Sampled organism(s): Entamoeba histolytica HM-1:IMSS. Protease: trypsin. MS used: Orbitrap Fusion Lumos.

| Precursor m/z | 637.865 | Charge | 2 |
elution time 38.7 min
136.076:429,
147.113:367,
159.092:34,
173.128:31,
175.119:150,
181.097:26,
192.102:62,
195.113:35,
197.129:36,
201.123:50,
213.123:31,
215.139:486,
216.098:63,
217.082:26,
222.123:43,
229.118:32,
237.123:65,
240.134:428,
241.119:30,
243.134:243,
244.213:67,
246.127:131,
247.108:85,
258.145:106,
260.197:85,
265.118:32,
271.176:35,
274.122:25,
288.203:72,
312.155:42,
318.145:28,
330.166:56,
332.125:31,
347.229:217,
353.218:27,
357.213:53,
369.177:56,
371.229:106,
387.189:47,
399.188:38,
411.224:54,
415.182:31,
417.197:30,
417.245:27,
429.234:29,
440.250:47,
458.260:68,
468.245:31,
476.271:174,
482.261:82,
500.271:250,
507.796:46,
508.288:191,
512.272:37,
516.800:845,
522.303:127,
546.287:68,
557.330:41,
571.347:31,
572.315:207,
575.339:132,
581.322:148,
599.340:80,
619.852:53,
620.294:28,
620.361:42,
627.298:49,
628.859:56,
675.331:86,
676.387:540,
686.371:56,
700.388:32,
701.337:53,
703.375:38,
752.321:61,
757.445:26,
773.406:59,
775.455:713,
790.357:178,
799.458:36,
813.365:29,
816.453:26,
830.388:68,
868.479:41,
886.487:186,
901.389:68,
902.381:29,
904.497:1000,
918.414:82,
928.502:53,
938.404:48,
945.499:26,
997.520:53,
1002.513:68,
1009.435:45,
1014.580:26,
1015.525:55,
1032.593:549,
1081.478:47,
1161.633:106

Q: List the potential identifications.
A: LEKEVTVESIK (secure)

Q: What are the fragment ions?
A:
y1: 147.113
VT-CO internal: 173.128
VT internal: 201.123
a2: 215.139
ES internal: 217.082
EV internal: 229.118
b2: 243.134
y2: 260.197
EVT-H2O internal: 312.155
EVT internal: 330.166
y3: 347.229
b3-H2O: 353.218
KEV internal: 357.213
EKE-H2O internal: 369.177
b3: 371.229
EKE internal: 387.189
TVES internal: 417.197
EVTV internal: 429.234
y4-H2O: 458.260
y4: 476.271
b4-H2O: 482.261
b4: 500.271
y9-H2O 2+: 507.796
y9-NH3 2+: 508.288
y9 2+: 516.800
y5-H2O: 557.330
a5: 571.347
y10-H2O 2+: 572.315
y5: 575.339
y10 2+: 581.322
b5: 599.340
prec-H2O 2+: 628.859
y6: 676.387
b6: 700.388
y7-H2O: 757.445
y7: 775.455
b7: 799.458
y8-H2O: 886.487
y8: 904.497
b8: 928.502
b9-H2O: 997.520
y9-H2O: 1014.580
b9: 1015.525
y9: 1032.593
y10: 1161.633
Looks chimeric with: KEISNEEYQDEEEIR, charge 3, m/z 637.63; its peaks: y1 175.119, b2 258.145, y2 288.203, y3 417.245, y4 546.287, y5 675.331, y6 790.357, b7 830.388, y7 918.414, y8 1081.478